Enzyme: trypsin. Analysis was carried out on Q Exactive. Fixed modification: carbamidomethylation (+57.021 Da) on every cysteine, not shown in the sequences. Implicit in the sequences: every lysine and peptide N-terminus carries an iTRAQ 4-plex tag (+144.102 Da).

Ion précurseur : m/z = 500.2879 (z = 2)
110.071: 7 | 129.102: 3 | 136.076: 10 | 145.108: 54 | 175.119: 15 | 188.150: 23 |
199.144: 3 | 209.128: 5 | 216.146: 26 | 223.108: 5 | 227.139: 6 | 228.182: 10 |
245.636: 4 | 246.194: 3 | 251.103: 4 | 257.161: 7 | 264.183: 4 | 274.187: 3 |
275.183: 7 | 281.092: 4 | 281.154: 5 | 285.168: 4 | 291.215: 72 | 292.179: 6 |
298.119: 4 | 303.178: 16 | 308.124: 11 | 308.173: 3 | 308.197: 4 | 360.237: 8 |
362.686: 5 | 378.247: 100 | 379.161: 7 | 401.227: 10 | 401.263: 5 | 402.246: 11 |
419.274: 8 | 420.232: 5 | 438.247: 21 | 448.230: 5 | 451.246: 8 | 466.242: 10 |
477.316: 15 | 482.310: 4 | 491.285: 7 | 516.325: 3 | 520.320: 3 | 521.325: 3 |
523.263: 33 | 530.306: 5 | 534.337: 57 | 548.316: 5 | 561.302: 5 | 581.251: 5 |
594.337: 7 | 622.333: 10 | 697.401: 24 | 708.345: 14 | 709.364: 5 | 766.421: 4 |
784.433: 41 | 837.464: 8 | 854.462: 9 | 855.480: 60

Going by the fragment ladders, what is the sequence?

The precursor is at m/z 500.2879, its charge is 2+, and its neutral mass is 998.561 Da.

y ladder (C-terminus first), start = water + proton (19.018):
y1 291.215: +272.197 = K(+144.10)
y2 378.247: +87.032 = S
y3 477.316: +99.069 = V
y4 534.337: +57.021 = G
y5 697.401: +163.064 = Y
y6 784.433: +87.032 = S
From the last y ion up to MH+: 215.14 = A with the terminal +144.10

b ladder, starting at 1.007 for a proton, read from the N-terminus:
b1 216.146: +215.139 = A with the terminal +144.10
b2 303.178: +87.032 = S
b3 466.242: +163.064 = Y
b4 523.263: +57.021 = G
b5 622.333: +99.070 = V
b6 709.364: +87.031 = S
What is left from the last b ion to MH+ less water: 272.19 = K(+144.10)

The matching sequence is ASYGVSK, which has a calculated mass of 998.564 Da.

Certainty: 99%
Matched peaks:
immonium Y	136.076
tag ion	145.108
a(1)	188.150
b(1)	216.146
int. SY-CO	223.108
int. SY	251.103
y(1)-NH3	274.187
a(2)	275.183
b(2)-H2O	285.168
y(1)	291.215
b(2)	303.178
int. SYG	308.124
y(2)-H2O	360.237
y(2)	378.247
a(3)	438.247
b(3)-H2O	448.230
b(3)	466.242
y(3)	477.316
prec-H2O²⁺	491.285
y(4)-H2O	516.325
b(4)	523.263
y(4)	534.337
a(5)	594.337
b(5)	622.333
y(5)	697.401
b(6)	709.364
y(6)-H2O	766.421
y(6)	784.433